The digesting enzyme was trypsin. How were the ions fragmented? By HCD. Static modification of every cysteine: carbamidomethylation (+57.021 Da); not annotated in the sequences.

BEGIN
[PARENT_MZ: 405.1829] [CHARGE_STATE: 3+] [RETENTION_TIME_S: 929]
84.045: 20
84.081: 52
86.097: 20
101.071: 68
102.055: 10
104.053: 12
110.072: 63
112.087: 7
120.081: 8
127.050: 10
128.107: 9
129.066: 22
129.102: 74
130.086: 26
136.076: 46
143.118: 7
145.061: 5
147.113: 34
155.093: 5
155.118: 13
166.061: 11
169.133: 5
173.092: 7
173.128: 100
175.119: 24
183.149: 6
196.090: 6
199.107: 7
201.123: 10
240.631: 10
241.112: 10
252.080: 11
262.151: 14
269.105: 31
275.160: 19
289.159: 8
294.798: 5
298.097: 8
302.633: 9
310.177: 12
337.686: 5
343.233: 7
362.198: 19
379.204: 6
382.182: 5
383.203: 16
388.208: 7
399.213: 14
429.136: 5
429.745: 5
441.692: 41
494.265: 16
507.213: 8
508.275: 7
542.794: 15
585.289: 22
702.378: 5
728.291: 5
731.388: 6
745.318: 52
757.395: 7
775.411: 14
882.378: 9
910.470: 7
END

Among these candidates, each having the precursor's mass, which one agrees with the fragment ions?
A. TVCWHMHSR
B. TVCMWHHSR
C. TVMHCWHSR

Option C. Matches among the b and y ions: 5 for A, 5 for B and 9 for C.

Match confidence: 99%
Fragment annotation: 104.053 (imm M), 110.072 (imm H), 112.087 (imm R-NH3), 173.128 (a2), 175.119 (y1), 201.123 (b2), 262.151 (y2), 294.798 (y6+++), 382.182 (y3-NH3), 399.213 (y3), 429.136 (int(MHC)), 441.692 (y6++), 507.213 (y7++), 585.289 (y4), 728.291 (y5-NH3), 745.318 (y5), 882.378 (y6)